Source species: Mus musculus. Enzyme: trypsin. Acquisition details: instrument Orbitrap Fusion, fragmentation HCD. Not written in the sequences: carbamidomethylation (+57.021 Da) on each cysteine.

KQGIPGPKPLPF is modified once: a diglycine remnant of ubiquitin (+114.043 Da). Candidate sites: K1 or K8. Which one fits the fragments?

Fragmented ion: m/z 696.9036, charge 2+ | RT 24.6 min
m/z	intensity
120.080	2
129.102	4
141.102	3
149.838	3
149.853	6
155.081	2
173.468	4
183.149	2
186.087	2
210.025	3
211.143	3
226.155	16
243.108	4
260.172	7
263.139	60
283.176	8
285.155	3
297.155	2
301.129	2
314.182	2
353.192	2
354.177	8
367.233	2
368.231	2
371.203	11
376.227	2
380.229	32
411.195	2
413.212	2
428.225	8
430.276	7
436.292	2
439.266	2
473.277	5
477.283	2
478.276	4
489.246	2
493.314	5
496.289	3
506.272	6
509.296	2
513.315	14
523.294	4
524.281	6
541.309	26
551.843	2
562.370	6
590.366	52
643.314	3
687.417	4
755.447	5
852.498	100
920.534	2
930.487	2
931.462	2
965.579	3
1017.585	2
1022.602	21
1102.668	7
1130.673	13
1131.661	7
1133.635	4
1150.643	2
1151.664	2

The modified residue is K1: K(+114.04)QGIPGPKPLPF. There is a fit between b4+ at 541.309, y8+ at 852.498 and y10+ at 1022.602 and K1, and none between b4+ at 541.309, y8+ at 852.498 and y10+ at 1022.602 and K8.

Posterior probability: 0.99
Identified fragments:
- y2+, 263.139
- y3+, 376.227
- y4+, 473.277
- y7+, 755.447
- y8+, 852.498
- y9+, 965.579
- y10+, 1022.602
- b2+, 371.203
- b3+, 428.225
- b4+, 541.309
- b8+, 920.534
- b9+, 1017.585
- b9++, 509.296
- b10+, 1130.673
- y11-NH3+, 1133.635
- b2-H2O+, 353.192
- b2-NH3+, 354.177
- b3-NH3+, 411.195
- b4-H2O+, 523.294
- b4-NH3+, 524.281
- a4+, 513.315
- a10+, 1102.668
- internal PG, 155.081
- internal IP-CO, 183.149
- internal QG, 186.087
- internal IP, 211.143
- internal PK, 226.155
- internal GPK, 283.176
- internal PGPK, 380.229
- internal PKPL, 436.292
- internal PGPKP, 477.283
- internal PGPKPL, 590.366
- Imm-F, 120.080